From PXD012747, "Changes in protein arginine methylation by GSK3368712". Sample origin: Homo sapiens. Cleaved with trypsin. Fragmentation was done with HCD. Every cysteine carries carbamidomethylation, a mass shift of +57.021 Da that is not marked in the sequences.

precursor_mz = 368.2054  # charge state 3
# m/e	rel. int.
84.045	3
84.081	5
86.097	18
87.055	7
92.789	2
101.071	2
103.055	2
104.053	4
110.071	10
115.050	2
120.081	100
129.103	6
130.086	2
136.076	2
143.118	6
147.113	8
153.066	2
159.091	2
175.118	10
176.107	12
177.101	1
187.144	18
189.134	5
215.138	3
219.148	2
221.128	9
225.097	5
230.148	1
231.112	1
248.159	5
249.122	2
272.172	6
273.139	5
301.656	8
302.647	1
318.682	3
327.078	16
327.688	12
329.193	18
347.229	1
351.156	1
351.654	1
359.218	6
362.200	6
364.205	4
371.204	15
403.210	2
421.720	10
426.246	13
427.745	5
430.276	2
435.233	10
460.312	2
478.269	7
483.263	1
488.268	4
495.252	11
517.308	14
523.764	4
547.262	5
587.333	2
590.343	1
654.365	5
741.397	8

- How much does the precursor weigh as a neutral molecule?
  1101.594 Da, the result of (m/z minus 1.00728) times 3.

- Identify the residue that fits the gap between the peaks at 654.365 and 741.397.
  With a residue mass of 87.032, serine (S) matches the gap of 87.032.

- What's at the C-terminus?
  R, arginine.

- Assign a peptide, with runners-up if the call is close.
  FTLSHSQLR(me), secure, 99%

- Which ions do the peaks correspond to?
  120.081 -> immonium F, 86.097 -> immonium L/I, 187.144 -> int. TL-28, 371.204 -> y6^2+, 517.308 -> y4, 327.688 -> y5^2+, 110.071 -> immonium H, 221.128 -> a2, 741.397 -> y6, 478.269 -> y8^2+, 362.200 -> prec-18^3+, 189.134 -> y1, 654.365 -> y5, 427.745 -> y7^2+, 225.097 -> int. SH, 84.045 -> immonium Q-17, 215.138 -> int. TL, 318.682 -> y5-18^2+, 249.122 -> b2, 101.071 -> immonium Q, 430.276 -> y3, 231.112 -> b2-18

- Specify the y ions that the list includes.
  y1, y3, y4, y5, y6, y7 and y8.

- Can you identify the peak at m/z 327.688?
  m/z 327.688 is due to y5^2+, that is, the last 5 residues (HSQLR), charge 2+.